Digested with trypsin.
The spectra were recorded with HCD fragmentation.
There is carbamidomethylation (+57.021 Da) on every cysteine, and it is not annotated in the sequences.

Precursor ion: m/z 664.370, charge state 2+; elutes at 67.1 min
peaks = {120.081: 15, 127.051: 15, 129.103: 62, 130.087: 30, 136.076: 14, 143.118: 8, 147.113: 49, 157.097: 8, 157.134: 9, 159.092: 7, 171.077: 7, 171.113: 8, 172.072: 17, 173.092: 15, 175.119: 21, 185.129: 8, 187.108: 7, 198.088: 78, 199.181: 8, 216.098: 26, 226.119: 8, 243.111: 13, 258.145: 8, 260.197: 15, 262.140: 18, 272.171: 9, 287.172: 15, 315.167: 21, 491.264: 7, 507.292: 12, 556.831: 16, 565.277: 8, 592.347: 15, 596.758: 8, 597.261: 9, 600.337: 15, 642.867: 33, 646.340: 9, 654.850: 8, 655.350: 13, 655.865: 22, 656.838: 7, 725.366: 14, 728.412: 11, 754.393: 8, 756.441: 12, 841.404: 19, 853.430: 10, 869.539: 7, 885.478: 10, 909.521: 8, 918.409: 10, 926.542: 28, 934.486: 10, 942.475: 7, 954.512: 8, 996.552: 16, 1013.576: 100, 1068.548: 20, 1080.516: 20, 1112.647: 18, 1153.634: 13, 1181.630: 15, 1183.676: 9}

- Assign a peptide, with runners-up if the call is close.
  1. (carb)-TAVSGIRPENLK: secure, 99%

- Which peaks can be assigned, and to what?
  {"129.103": "y1-H2O", "130.087": "y1-NH3", "143.118": "int AV-CO", "147.113": "y1", "171.113": "int AV", "187.108": "int VS", "198.088": "b2-H2O", "216.098": "b2", "258.145": "int AVS", "260.197": "y2", "287.172": "a3", "315.167": "b3", "507.292": "y9^2", "556.831": "y10^2", "592.347": "y11^2", "600.337": "y5", "655.865": "prec-NH3^2", "728.412": "b7", "756.441": "y6", "909.521": "y8-NH3", "926.542": "y8", "954.512": "b9", "996.552": "y9-NH3", "1013.576": "y9", "1068.548": "b10", "1112.647": "y10", "1153.634": "a11", "1181.630": "b11", "1183.676": "y11"}

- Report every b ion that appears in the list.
  b2, b3, b7, b9, b10 and b11.

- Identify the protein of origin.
  RNA exonuclease 4 (REXO4, Q9GZR2), residues 291 to 302.

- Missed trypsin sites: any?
  There are none.